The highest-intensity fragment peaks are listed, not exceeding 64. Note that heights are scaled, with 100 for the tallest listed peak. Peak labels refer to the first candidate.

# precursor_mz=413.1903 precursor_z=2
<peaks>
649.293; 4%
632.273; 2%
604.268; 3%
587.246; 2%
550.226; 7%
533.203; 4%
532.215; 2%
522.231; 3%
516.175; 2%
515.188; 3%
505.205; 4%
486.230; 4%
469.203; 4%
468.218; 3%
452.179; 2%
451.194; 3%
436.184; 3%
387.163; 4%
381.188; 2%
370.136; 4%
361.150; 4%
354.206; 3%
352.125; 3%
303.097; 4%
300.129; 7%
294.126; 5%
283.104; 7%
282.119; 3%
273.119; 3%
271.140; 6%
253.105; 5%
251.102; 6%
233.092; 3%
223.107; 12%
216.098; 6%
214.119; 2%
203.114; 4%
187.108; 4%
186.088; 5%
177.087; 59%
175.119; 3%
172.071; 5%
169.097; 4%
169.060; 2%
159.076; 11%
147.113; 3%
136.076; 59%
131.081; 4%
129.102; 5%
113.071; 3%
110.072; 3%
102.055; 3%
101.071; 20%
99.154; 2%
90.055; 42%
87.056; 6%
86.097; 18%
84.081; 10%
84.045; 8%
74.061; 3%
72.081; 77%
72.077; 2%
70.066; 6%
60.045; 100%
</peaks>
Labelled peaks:
90.06 y1
177.09 y2
251.10 b2
436.18 b4
550.23 b5
649.29 b6
159.08 y2-H2O
233.09 b2-H2O
361.15 b3-H2O
532.22 b5-H2O
533.20 b5-NH3
632.27 b6-NH3
223.11 a2
522.23 a5
169.10 internal VS-H2O
172.07 internal GN
186.09 internal QG
187.11 internal VS
214.12 internal NV
216.10 internal SQ
271.14 internal GNV
273.12 internal SQG
300.13 internal QGN
387.16 internal SQGN
60.05 imm. S
72.08 imm. V
84.05 imm. Q-NH3
87.06 imm. N
101.07 imm. Q
136.08 imm. Y
Top candidate: YSQGNVSA, probability 0.98
Calculated monoisotopic mass: 824.3664 Da; Explained intensity: 78%; Cleavages seen: 5 of 7; Measured neutral mass: 824.366 Da; Specificity: one end was not made by the enzyme; Stretches of unproven order: Y1-S2, Q3-G4

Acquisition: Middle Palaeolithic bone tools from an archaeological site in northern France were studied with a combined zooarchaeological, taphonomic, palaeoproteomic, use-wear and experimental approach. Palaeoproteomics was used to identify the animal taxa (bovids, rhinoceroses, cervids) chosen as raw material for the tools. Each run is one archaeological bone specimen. Protease: trypsin. Frag. method: HCD.